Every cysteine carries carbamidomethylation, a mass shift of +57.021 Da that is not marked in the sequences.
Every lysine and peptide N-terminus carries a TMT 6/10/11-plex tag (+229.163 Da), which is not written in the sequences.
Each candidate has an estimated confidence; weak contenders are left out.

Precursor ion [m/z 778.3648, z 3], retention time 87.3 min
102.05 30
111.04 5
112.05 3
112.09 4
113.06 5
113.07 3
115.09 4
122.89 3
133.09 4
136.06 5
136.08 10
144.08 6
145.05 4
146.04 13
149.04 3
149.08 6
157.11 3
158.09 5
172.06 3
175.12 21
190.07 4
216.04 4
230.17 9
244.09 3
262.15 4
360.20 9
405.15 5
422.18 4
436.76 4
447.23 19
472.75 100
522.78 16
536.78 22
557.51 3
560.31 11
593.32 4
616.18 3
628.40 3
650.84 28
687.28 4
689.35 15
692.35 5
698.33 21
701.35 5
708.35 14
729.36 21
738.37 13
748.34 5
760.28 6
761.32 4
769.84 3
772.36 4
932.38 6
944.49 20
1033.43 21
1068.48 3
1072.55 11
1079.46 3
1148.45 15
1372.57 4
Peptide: RIEGSGDQIDTY[Phospho]ELSGGAR
Match confidence: very strong
Modified residues: phosphorylation on Y12
Chemical formula: C91[13C]4H155N27[15N]O38P
Calculated mass: 2332.0899 Da
Intensity explained: 66%
Bonds covered: 11 of 18
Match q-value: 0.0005
Source protein: Dynamin-1 (Dnm1, P39053)
Stretches of unproven order: R1-E3, G4-D7, G16-A18
Assigned peaks: 175.12: y1, 360.20: y4, 447.23: y5, 560.31: y6, 689.35: y7, 932.38: y8, 1033.43: y9, 1148.45: y10, 628.40: b3, 944.49: b7, 472.75: b7++, 1072.55: b8, 536.78: b8++, 593.32: b9++, 650.84: b10++, 701.35: b11++, 157.11: y1-H2O, 158.09: y1-NH3, 1372.57: y12-NH3, 692.35: b11-H2O++, 772.36: parent-H2O+++, 244.09: DQ internal, 102.05: imm. E, 112.09: imm. R-NH3, 136.08: imm. Y, 216.04: imm. Y(ph), 230.17: cleaved tag

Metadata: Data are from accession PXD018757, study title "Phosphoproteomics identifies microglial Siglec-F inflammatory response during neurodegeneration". Sample: Mus musculus. Experimental condition: method: TMT labelled, phosphopeptide enrichment, LC-MS/MS; extract: phosphotyrosine enrichment. The peptides result from digestion with trypsin. The data were collected using HCD fragmentation.